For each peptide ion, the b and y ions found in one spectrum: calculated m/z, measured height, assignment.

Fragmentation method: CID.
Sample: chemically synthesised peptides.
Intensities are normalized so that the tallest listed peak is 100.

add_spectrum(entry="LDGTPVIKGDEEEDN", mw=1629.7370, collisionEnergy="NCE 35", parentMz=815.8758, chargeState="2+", mz_values=[1244.564, 749.849, 750.242, 807.264, 935.359, 387.187, 1048.443, 622.786, 701.820, 692.336, 696.393, 1254.621, 1125.579, 996.536, 1383.664, 583.309, 824.488, 673.310, 759.334, 377.130, 635.216, 1147.511, 468.183, 881.509, 248.088, 506.173, 1402.633, 1498.691, 484.240, 286.140, 441.258, 563.293, 574.259, 1345.612, 1517.660, 229.118], intensity_values=[100, 69, 69, 57, 29, 20, 20, 15, 15, 14, 14, 13, 13, 10, 9, 7, 4, 4, 3, 3, 3, 2, 2, 2, 2, 2, 2, 1, 1, 1, 1, 1, 1, 1, 1, 1], ion=["y(11)", "b(14)^2+", "y(6)", "y(7)", "y(8)", "b(4)", "y(9)", "y(11)^2+", "y(13)^2+", "b(13)^2+", "b(7)", "b(12)", "b(11)", "b(10)", "b(13)", "b(6)", "b(8)", "y(12)^2+", "y(14)^2+", "y(3)", "y(5)", "y(10)", "y(8)^2+", "b(9)", "y(2)", "y(4)", "y(13)", "b(14)", "b(5)", "b(3)", "b(9)^2+", "b(11)^2+", "y(10)^2+", "y(12)", "y(14)", "b(2)"])

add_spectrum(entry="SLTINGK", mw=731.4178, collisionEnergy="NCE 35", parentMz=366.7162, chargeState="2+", mz_values=[532.309, 201.123, 586.320, 147.113, 323.200, 431.261, 302.171, 318.177, 266.658, 415.255, 529.298, 204.134, 645.393, 216.134], intensity_values=[100, 38, 16, 11, 9, 7, 5, 3, 3, 1, 1, 1, 1, 1], ion=["y(5)", "b(2)", "b(6)", "y(1)", "y(6)^2+", "y(4)", "b(3)", "y(3)", "y(5)^2+", "b(4)", "b(5)", "y(2)", "y(6)", "y(4)^2+"])

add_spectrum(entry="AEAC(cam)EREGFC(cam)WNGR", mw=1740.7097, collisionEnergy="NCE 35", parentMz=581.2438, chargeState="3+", mz_values=[771.322, 735.804, 532.263, 692.293, 655.788, 201.087, 346.183, 346.650, 591.267, 525.719, 605.734, 561.197, 272.124, 420.185, 423.674, 835.844, 903.362, 1050.431, 452.185, 432.155, 717.298, 359.153, 448.695, 846.341, 232.140, 896.383, 698.774, 839.362, 513.217, 755.796, 784.306, 1025.426, 266.635, 175.119, 1210.462, 1310.569, 1181.527], intensity_values=[100, 23, 10, 9, 8, 7, 5, 5, 5, 5, 4, 3, 2, 2, 2, 1, 1, 1, 1, 1, 1, 1, 1, 1, 1, 1, 1, 1, 1, 1, 1, 1, 1, 1, 1, 1, 1], ion=["y(12)^2+", "y(11)^2+", "y(4)", "y(5)", "y(10)^2+", "b(2)", "y(3)", "y(5)^2+", "y(9)^2+", "b(9)^2+", "b(10)^2+", "b(5)", "b(3)", "y(6)^2+", "b(7)^2+", "y(13)^2+", "b(8)", "b(9)", "b(8)^2+", "b(4)", "b(6)", "b(6)^2+", "y(7)^2+", "b(7)", "y(2)", "y(7)", "b(11)^2+", "y(6)", "y(8)^2+", "b(12)^2+", "b(13)^2+", "y(8)", "y(4)^2+", "y(1)", "b(10)", "y(10)", "y(9)"])

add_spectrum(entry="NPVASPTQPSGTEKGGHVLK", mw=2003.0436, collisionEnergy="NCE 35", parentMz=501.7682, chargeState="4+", mz_values=[605.333, 403.891, 469.241, 311.171, 669.362, 795.400, 667.341, 446.577, 512.611, 382.208, 556.807, 541.621, 212.103, 565.300, 598.323, 719.886, 480.260, 566.293, 305.687, 434.256, 369.735, 630.674, 553.346, 549.269, 260.197, 726.360, 582.292, 323.522, 371.540, 185.120, 738.462, 768.412, 277.176, 496.324, 811.928, 204.127, 872.934, 867.505, 697.849, 147.113, 979.484, 823.400, 847.447, 180.136, 359.265, 289.840], intensity_values=[100, 39, 24, 12, 11, 6, 5, 4, 3, 2, 2, 2, 2, 2, 1, 1, 1, 1, 1, 1, 1, 1, 1, 1, 1, 1, 1, 1, 1, 1, 1, 1, 1, 1, 1, 1, 1, 1, 1, 1, 1, 1, 1, 1, 1, 1], ion=["y(12)^2+", "y(12)^3+", "b(5)", "b(3)", "y(13)^2+", "b(8)", "b(7)", "y(13)^3+", "y(15)^3+", "b(4)", "y(11)^2+", "y(16)^3+", "b(2)", "y(17)^3+", "y(18)^3+", "y(14)^2+", "y(14)^3+", "b(6)", "y(6)^2+", "y(8)^2+", "y(7)^2+", "y(19)^3+", "y(5)", "b(17)^3+", "y(2)", "b(15)^2+", "b(18)^3+", "y(9)^3+", "y(11)^3+", "y(5)^3+", "y(7)", "y(15)^2+", "y(5)^2+", "y(4)", "y(16)^2+", "y(6)^3+", "b(18)^2+", "y(8)", "b(14)^2+", "y(1)", "b(10)", "b(17)^2+", "y(17)^2+", "y(3)^2+", "y(3)", "y(8)^3+"])

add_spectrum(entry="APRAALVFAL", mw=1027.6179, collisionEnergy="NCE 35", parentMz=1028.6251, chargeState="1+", mz_values=[897.531, 860.535, 826.493, 679.425, 580.357, 396.235, 325.198, 957.588, 467.272, 562.360, 449.276, 704.434, 350.207, 633.397], intensity_values=[100, 79, 28, 12, 10, 6, 5, 4, 4, 2, 2, 1, 1, 1], ion=["b(9)", "y(8)", "b(8)", "b(7)", "b(6)", "b(4)", "b(3)", "y(9)", "b(5)", "y(5)", "y(4)", "y(7)", "y(3)", "y(6)"])

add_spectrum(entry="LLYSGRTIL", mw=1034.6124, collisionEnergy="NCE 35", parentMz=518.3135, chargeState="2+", mz_values=[809.452, 405.229, 227.175, 646.388, 452.766, 559.356, 390.239, 904.525, 791.441, 461.771, 477.271, 396.224, 690.393, 245.186, 346.234, 922.536, 502.335, 534.292, 280.182], intensity_values=[100, 35, 31, 30, 25, 16, 10, 9, 7, 6, 6, 5, 3, 2, 2, 2, 2, 1, 1], ion=["y(7)", "y(7)^2+", "b(2)", "y(6)", "b(8)^2+", "y(5)", "b(3)", "b(8)", "b(7)", "y(8)^2+", "b(4)", "b(7)^2+", "b(6)", "y(2)", "y(3)", "y(8)", "y(4)", "b(5)", "y(5)^2+"])

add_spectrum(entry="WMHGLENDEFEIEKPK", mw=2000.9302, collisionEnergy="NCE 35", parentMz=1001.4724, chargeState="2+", mz_values=[842.912, 983.404, 1547.759, 1630.684, 1377.653, 1501.642, 1248.611, 1388.558, 754.334, 1019.541, 1758.779, 774.383, 614.387, 890.498, 1490.737, 908.433, 625.292, 455.186, 372.261, 1112.447, 1259.515, 1134.568, 928.420, 743.430, 501.303, 868.377, 879.893, 512.207, 1684.818, 751.324, 745.872, 694.782, 815.846, 689.330, 556.727, 630.261, 318.127, 492.206, 1855.832, 567.787, 1815.858, 510.274], intensity_values=[100, 27, 18, 15, 12, 10, 10, 9, 8, 8, 8, 7, 6, 6, 6, 6, 6, 5, 5, 5, 5, 4, 4, 4, 4, 3, 3, 2, 2, 1, 1, 1, 1, 1, 1, 1, 1, 1, 1, 1, 1, 1], ion=["y(14)^2+", "b(8)", "y(13)", "b(13)", "y(11)", "b(12)", "y(10)", "b(11)", "b(6)", "y(8)", "b(14)", "y(13)^2+", "y(5)", "y(7)", "y(12)", "y(15)^2+", "b(5)", "b(3)", "y(3)", "b(9)", "b(10)", "y(9)", "b(15)^2+", "y(6)", "y(4)", "b(7)", "b(14)^2+", "b(4)", "y(14)", "b(12)^2+", "y(12)^2+", "b(11)^2+", "b(13)^2+", "y(11)^2+", "b(9)^2+", "b(10)^2+", "b(2)", "b(8)^2+", "b(15)", "y(9)^2+", "y(15)", "y(8)^2+"])

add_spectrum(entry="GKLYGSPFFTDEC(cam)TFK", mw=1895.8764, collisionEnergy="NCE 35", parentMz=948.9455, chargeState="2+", mz_values=[1291.566, 1435.620, 1598.683, 684.302, 1213.589, 1378.598, 606.325, 900.377, 799.329, 1047.445, 462.271, 1342.631, 555.260, 1194.514, 997.514, 646.287, 519.293, 607.298, 856.387, 1711.767, 1603.710, 875.893, 850.446, 1098.562, 920.435, 1750.778, 703.377, 802.359, 395.229, 425.727, 1502.662, 294.181, 299.208, 689.803, 671.819, 524.226, 751.835, 499.261], intensity_values=[100, 43, 28, 27, 21, 21, 18, 18, 15, 15, 10, 10, 9, 8, 8, 7, 7, 7, 6, 5, 5, 4, 4, 4, 3, 3, 2, 2, 2, 2, 2, 2, 2, 2, 1, 1, 1, 1], ion=["y(10)", "y(12)", "y(13)", "y(5)", "b(11)", "y(11)", "b(6)", "y(7)", "y(6)", "y(8)", "b(4)", "b(12)", "y(4)", "y(9)", "b(9)", "y(10)^2+", "b(5)", "b(11)^2+", "y(14)^2+", "y(14)", "b(14)", "b(15)^2+", "b(8)", "b(10)", "y(15)^2+", "b(15)", "b(7)", "b(14)^2+", "y(3)", "b(8)^2+", "b(13)", "y(2)", "b(3)", "y(11)^2+", "b(12)^2+", "y(8)^2+", "b(13)^2+", "b(9)^2+"])

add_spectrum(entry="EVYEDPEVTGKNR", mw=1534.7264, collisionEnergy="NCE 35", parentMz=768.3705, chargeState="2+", mz_values=[900.490, 654.315, 450.749, 575.326, 636.251, 1015.517, 474.278, 674.394, 733.304, 1144.559, 572.783, 508.262, 521.224, 703.849, 961.415, 681.315, 1307.623, 1062.463, 289.162, 417.257, 862.346, 1247.579, 624.293, 229.118, 402.222, 803.437, 1361.622, 1119.484], intensity_values=[100, 25, 20, 18, 18, 16, 11, 10, 8, 6, 6, 5, 5, 5, 3, 3, 3, 3, 2, 2, 2, 2, 1, 1, 1, 1, 1, 1], ion=["y(8)", "y(11)^2+", "y(8)^2+", "y(5)", "b(5)", "y(9)", "y(4)", "y(6)", "b(6)", "y(10)", "y(10)^2+", "y(9)^2+", "b(4)", "y(12)^2+", "b(8)", "b(12)^2+", "y(11)", "b(9)", "y(2)", "y(3)", "b(7)", "b(11)", "b(11)^2+", "b(2)", "y(7)^2+", "y(7)", "b(12)", "b(10)"])

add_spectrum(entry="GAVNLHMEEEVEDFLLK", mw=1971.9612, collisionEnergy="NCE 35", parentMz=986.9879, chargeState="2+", mz_values=[1381.656, 1250.615, 1518.714, 922.959, 759.861, 873.424, 520.349, 852.403, 723.361, 1453.626, 1121.573, 635.376, 592.320, 857.393, 863.487, 1209.557, 764.419, 1110.488, 1338.599, 816.403, 800.851, 1713.779, 727.317, 373.281, 1600.695, 913.935, 605.282, 1826.863, 455.261, 1631.799, 992.530, 555.748, 342.177, 669.803, 1745.841, 491.227, 561.290, 981.446, 691.331, 1844.910], intensity_values=[100, 77, 74, 66, 63, 62, 53, 52, 48, 45, 36, 35, 35, 30, 29, 29, 28, 28, 27, 25, 21, 19, 15, 15, 13, 13, 12, 11, 9, 9, 6, 6, 5, 3, 3, 3, 2, 2, 2, 1], ion=["y(11)", "y(10)", "y(12)", "y(15)^2+", "y(12)^2+", "y(14)^2+", "y(4)", "b(8)", "b(7)", "b(13)", "y(9)", "y(5)", "b(6)", "b(15)^2+", "y(7)", "b(11)", "y(6)", "b(10)", "b(12)", "y(13)^2+", "b(14)^2+", "b(15)", "b(13)^2+", "y(3)", "b(14)", "b(16)^2+", "b(11)^2+", "b(16)", "b(5)", "y(13)", "y(8)", "b(10)^2+", "b(4)", "b(12)^2+", "y(14)", "b(9)^2+", "y(9)^2+", "b(9)", "y(11)^2+", "y(15)"])